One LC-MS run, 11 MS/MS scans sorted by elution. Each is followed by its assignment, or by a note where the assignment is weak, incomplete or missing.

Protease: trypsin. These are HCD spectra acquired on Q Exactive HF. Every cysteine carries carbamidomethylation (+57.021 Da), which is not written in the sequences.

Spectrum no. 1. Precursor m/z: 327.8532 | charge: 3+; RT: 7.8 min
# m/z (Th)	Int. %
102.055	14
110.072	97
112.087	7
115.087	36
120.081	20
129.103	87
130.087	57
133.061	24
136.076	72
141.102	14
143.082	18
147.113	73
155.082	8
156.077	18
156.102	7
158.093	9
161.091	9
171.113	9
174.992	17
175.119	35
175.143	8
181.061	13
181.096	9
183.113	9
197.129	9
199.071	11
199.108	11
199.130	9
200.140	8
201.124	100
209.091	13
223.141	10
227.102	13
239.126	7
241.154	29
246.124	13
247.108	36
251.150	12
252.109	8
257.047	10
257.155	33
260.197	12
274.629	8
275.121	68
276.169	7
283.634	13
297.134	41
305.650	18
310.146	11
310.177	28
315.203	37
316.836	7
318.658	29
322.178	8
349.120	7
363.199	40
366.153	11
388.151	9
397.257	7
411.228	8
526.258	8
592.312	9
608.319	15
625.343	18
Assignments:
147.113: y1 +K
260.197: y2 +L
397.257: y3 +H
199.130: y3(2+)
625.343: y5 +NN
129.103: y1-H2O
130.087: y1-NH3
608.319: y5-NH3
227.102: b2-NH3
322.178: prec-NH3(3+)
366.153: int NNH
110.072: immonium H
Peptide call: KDINNHLK (confidence 0.98)

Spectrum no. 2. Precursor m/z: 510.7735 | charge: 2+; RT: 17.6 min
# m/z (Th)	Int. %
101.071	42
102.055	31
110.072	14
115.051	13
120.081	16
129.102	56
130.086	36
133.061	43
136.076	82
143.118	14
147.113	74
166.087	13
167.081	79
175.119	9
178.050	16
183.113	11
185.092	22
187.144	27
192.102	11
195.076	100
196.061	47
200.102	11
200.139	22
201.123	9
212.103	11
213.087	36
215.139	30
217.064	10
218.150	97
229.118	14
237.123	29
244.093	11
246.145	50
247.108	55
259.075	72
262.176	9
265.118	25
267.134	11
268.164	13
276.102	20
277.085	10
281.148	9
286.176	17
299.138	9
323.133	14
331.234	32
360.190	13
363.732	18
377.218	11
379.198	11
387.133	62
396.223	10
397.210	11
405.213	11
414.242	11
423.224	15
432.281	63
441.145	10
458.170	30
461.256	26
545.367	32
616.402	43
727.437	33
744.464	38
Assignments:
147.113: y1 +K
218.150: y2 +A
331.234: y3 +I
432.281: y4 +T
545.367: y5 +I
616.402: y6 +A
744.464: y7 +Q
277.085: b2 +EM[+15.9949]
129.102: y1-H2O
130.086: y1-NH3
200.139: y2-H2O
201.123: y2-NH3
727.437: y7-NH3
363.732: y7-H2O(2+)
213.087: b2-CH4SO
259.075: b2-H2O
387.133: b3-H2O
458.170: b4-H2O
102.055: a1
268.164: int AIT-H2O
286.176: int AIT
101.071: immonium Q
Peptide call: EM[+15.9949]QAITIAK (confidence 0.99)

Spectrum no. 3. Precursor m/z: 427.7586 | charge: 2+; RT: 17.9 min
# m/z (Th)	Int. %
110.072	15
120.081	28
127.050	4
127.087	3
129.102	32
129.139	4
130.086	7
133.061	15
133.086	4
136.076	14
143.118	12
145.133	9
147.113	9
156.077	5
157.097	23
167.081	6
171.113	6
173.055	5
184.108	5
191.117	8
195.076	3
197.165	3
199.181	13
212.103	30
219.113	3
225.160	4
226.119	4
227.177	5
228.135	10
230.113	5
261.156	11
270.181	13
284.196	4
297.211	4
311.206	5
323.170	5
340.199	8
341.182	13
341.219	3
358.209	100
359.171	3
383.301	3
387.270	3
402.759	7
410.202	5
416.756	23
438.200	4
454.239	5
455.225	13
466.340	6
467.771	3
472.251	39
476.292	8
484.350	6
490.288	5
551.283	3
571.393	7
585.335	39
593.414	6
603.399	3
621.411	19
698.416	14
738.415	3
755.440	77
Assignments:
147.113: y1 +K
261.156: y2 +N
358.209: y3 +P
472.251: y4 +N
585.335: y5 +I
698.416: y6 +I
755.440: y7 +G
157.097: b2 +VG
270.181: b3 +I
130.086: y1-NH3
340.199: y3-H2O
341.182: y3-NH3
454.239: y4-H2O
455.225: y4-NH3
738.415: y7-NH3
129.102: a2
143.118: int GI-CO
171.113: int GI
184.108: int NP-CO
199.181: int II-CO
212.103: int NP
227.177: int II
228.135: int IN
284.196: int GII
341.219: int IIN
Peptide call: VGIINPNK (confidence 0.99)

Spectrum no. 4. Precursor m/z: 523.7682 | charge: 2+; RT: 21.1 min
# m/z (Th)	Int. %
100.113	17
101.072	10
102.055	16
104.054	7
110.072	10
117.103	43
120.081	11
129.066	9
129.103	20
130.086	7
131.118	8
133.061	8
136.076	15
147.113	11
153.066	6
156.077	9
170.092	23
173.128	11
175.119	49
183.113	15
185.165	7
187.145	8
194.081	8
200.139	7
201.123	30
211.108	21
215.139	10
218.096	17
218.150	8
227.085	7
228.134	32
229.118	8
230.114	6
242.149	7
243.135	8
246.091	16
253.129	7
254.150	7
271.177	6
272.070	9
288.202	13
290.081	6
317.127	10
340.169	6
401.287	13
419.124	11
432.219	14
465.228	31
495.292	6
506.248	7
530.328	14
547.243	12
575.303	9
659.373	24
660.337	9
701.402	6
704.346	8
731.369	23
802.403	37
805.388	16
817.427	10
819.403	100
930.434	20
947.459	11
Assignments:
175.119: y1 +R
288.202: y2 +L
401.287: y3 +I
530.328: y4 +E
659.373: y5 +E
819.403: y6 +C
947.459: y7 +Q
228.134: b2 +VQ
271.177: y2-NH3
930.434: y7-NH3
465.228: y7-H2O(2+)
211.108: b2-NH3
200.139: a2
419.124: int CEE
101.072: immonium Q
102.055: immonium E
Peptide call: VQCEEILR (confidence 0.99)

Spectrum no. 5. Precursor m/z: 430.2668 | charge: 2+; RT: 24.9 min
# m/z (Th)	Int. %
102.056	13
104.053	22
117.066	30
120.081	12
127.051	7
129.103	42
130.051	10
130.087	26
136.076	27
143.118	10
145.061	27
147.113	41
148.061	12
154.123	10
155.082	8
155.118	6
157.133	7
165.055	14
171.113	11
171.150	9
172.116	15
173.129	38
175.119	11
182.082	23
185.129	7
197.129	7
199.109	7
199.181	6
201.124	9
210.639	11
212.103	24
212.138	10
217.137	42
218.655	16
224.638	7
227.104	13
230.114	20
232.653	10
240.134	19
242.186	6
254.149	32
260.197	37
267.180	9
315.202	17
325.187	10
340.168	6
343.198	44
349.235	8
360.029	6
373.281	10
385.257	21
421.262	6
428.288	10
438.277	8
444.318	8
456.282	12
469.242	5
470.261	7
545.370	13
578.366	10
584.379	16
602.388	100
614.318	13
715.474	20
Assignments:
147.113: y1 +K
260.197: y2 +I
373.281: y3 +I
444.318: y4 +A
545.370: y5 +T
602.388: y6 +G
715.474: y7 +L
145.061: b2 +GS
129.103: y1-H2O
130.087: y1-NH3
242.186: y2-H2O
584.379: y6-H2O
349.235: y7-H2O(2+)
127.051: b2-H2O
240.134: b3-H2O
469.242: b6-H2O
117.066: a2
421.262: prec-H2O(2+)
212.103: int GTA-H2O
230.114: int GTA
343.198: int LGTA
Peptide call: GSLGTAIIK (confidence 0.99)

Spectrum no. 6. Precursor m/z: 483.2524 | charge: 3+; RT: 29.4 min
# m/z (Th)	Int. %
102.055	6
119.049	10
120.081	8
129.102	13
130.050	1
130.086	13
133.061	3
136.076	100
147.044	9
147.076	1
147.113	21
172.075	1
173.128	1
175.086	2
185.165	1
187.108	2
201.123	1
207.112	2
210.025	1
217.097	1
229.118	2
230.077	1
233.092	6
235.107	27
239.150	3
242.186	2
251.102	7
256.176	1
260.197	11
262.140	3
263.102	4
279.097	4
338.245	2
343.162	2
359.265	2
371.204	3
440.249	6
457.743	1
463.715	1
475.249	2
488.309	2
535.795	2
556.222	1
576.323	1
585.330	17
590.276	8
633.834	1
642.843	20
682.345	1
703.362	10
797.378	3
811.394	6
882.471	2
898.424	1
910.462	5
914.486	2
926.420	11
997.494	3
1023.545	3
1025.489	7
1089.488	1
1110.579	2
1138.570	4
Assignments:
147.113: y1 +K
260.197: y2 +L
359.265: y3 +V
488.309: y4 +E
914.486: y8
457.743: y8(2+)
535.795: y9(2+) +R
585.330: y10(2+) +V
642.843: y11(2+) +D
279.097: b2 +YD
1089.488: b9
129.102: y1-H2O
130.086: y1-NH3
242.186: y2-H2O
576.323: y10-H2O(2+)
633.834: y11-H2O(2+)
251.102: a2
201.123: int EV-CO
229.118: int EV
256.176: int VR
371.204: int DVR
556.222: int PEAEE
102.055: immonium E
136.076: immonium Y
Peptide call: YDVRPEAEEVLK (confidence 0.99)

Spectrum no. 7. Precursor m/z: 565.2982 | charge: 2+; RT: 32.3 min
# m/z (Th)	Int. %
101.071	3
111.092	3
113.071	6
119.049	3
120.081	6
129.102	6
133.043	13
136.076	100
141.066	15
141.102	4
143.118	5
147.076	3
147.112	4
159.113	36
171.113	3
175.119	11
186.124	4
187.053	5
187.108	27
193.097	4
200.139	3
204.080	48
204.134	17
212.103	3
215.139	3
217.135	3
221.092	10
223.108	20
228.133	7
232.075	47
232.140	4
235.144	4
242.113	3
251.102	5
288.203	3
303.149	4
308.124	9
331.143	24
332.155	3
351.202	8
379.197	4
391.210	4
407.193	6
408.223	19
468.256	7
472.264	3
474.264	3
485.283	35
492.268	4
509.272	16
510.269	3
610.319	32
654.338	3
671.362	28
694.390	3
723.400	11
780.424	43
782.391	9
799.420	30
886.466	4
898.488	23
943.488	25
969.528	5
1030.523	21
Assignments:
147.112: y1 +K
204.134: y2 +G
351.202: y3 +F
408.223: y4 +G
509.272: y5 +T
610.319: y6 +T
723.400: y7 +I
780.424: y8 +G
943.488: y9 +Y
1030.523: y10 +S
187.108: b2 +VS
407.193: b4 +YG
129.102: y1-H2O
186.124: y2-H2O
159.113: a2
379.197: a4
143.118: int GI-CO
171.113: int GI
193.097: int YG-CO
215.139: int IT
221.092: int YG
223.108: int SY-CO
251.102: int SY
308.124: int SYG
120.081: immonium F
136.076: immonium Y
Peptide call: VSYGITTGFGK (confidence 0.99)

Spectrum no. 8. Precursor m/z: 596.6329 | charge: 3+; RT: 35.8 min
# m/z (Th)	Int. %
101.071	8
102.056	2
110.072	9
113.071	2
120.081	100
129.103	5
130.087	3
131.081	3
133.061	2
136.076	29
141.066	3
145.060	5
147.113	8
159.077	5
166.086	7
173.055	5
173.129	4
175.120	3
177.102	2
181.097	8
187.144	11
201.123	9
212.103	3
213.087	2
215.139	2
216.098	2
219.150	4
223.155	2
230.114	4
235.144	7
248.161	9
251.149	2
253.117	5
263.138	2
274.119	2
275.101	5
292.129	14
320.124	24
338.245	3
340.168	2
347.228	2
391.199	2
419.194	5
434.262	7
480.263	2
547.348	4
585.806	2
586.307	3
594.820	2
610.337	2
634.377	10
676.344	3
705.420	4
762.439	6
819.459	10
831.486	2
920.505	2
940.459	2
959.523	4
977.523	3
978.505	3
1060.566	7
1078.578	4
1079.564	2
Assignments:
147.113: y1 +K
248.161: y2 +T
347.228: y3 +V
434.262: y4 +S
547.348: y5 +L
634.377: y6 +S
705.420: y7 +A
762.439: y8 +G
819.459: y9 +G
920.505: y10 +T
977.523: y11 +G
1078.578: y12 +T
173.055: b2 +DG
320.124: b3 +F
419.194: b4 +V
129.103: y1-H2O
130.087: y1-NH3
959.523: y11-H2O
480.263: y11-H2O(2+)
1060.566: y12-H2O
594.820: y13-H2O(2+)
676.344: y14-H2O(2+)
145.060: a2
292.129: a3
391.199: a4
131.081: int TG-CO
141.066: int TG-H2O
159.077: int TG
173.129: int SL-CO
201.123: int SL
212.103: int QT-H2O
216.098: int GTG
230.114: int QT
235.144: int VY-CO
263.138: int VY
101.071: immonium Q
120.081: immonium F
136.076: immonium Y
Peptide call: DGFVYQTGTGGASLSVTK (confidence 0.99)

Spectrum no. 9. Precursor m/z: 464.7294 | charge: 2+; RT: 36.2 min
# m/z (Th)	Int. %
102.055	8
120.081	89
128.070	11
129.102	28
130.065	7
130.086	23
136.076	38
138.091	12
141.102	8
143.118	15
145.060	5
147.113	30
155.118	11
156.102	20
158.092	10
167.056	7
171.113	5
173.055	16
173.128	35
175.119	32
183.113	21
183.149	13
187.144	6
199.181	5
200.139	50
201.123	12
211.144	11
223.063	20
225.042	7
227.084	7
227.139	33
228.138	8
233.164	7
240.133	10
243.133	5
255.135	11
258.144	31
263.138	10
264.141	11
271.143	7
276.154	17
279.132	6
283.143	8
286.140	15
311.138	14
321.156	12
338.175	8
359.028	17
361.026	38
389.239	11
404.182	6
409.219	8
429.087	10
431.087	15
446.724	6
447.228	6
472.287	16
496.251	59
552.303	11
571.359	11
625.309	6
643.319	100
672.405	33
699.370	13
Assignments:
175.119: y1 +R
409.219: y3 +AY
496.251: y4 +S
643.319: y5 +F
173.055: b2 +DG
286.140: b3 +L
158.092: y1-NH3
321.156: y2-NH3
625.309: y5-H2O
145.060: a2
258.144: a3
120.081: immonium F
136.076: immonium Y
Peptide call: DGLFSAYR (confidence 0.80); else anything else (confidence 0.20)

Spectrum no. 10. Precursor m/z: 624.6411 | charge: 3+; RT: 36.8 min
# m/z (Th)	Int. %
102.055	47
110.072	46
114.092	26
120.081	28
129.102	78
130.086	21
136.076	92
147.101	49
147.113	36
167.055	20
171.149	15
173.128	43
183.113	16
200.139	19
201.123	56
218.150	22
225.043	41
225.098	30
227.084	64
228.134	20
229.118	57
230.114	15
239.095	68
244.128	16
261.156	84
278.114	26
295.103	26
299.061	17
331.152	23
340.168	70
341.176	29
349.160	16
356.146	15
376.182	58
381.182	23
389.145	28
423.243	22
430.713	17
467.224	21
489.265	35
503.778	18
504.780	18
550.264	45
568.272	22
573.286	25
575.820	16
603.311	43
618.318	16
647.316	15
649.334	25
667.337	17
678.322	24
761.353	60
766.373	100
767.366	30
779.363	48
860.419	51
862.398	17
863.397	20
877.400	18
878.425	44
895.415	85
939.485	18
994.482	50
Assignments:
147.113: y1 +K
261.156: y2 +N
376.182: y3 +D
489.265: y4 +L
603.311: y5 +N
766.373: y6 +Y
895.415: y7 +E
994.482: y8 +V
349.160: b3 +NPH
678.322: b6 +SIE
779.363: b7 +T
878.425: b8 +V
863.397: b15(2+)
129.102: y1-H2O
130.086: y1-NH3
244.128: y2-NH3
877.400: y7-H2O
331.152: b3-H2O
761.353: b7-H2O
381.182: b7-H2O(2+)
860.419: b8-H2O
430.713: b8-H2O(2+)
173.128: int SI-CO
183.113: int SI-H2O
200.139: int NL-CO
201.123: int SI
225.098: int HS
228.134: int NL
229.118: int VE
278.114: int YN
467.224: int HSIE
102.055: immonium E
110.072: immonium H
136.076: immonium Y
Peptide call: NPHSIETVVEYNLDNK (confidence 0.99)

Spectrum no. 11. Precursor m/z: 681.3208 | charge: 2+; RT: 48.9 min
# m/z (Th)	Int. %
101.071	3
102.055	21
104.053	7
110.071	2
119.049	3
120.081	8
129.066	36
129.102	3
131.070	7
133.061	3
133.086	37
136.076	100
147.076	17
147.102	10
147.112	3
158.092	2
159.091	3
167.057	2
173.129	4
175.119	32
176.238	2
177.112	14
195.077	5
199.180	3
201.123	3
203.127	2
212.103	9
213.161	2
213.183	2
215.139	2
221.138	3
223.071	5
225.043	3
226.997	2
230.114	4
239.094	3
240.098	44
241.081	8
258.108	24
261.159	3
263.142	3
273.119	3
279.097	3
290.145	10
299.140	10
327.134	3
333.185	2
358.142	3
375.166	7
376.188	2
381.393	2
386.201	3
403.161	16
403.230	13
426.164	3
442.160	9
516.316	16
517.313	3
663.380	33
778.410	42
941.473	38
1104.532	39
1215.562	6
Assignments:
175.119: y1 +R
290.145: y2 +D
403.230: y3 +L
516.316: y4 +L
663.380: y5 +F
778.410: y6 +D
941.473: y7 +Y
1104.532: y8 +Y
258.108: b2 +EQ
158.092: y1-NH3
273.119: y2-NH3
386.201: y3-NH3
1215.562: y9-NH3
240.098: b2-H2O
241.081: b2-NH3
403.161: b3-H2O
102.055: a1
230.114: a2
261.159: int FL
279.097: int YD
299.140: int YY-CO
327.134: int YY
376.188: int DFL
426.164: int YDF
442.160: int YYD
101.071: immonium Q
120.081: immonium F
136.076: immonium Y
Peptide call: EQYYDFLLDR (confidence 0.99)